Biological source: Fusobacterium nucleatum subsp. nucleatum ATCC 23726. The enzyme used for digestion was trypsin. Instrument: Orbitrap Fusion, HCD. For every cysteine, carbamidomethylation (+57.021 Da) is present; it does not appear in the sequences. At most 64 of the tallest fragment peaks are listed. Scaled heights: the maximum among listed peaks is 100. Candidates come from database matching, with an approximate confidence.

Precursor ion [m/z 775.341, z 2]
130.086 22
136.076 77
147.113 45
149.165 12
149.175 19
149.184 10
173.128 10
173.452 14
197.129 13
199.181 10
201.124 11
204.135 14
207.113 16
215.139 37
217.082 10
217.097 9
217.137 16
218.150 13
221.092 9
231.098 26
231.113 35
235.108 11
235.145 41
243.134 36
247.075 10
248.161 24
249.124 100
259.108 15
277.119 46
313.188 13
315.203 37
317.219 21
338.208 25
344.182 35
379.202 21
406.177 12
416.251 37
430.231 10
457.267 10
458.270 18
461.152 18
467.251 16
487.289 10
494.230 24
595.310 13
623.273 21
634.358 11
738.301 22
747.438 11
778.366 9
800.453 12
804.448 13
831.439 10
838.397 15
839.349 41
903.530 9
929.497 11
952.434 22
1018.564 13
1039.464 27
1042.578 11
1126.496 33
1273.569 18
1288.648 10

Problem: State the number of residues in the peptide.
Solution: A total of 13 residues.

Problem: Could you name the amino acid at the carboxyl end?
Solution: Residue: lysine (K).

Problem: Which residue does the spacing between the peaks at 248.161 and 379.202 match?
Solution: Peak-to-peak difference 131.041; matches methionine (M), residue mass 131.040.

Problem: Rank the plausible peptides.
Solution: EFFSSLTDEDMTK
Estimated confidence: firm
Other candidates: none

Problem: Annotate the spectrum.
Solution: y1-NH3 at 130.086 | y1 at 147.113 | y2 at 248.161 | a2 at 249.124 | b2-H2O at 259.108 | b2 at 277.119 | y3 at 379.202 | b3-H2O at 406.177 | int TDED at 461.152 | y4 at 494.230 | y5 at 623.273 | y6 at 738.301 | y7 at 839.349 | y8 at 952.434 | y9 at 1039.464 | y10 at 1126.496 | y11 at 1273.569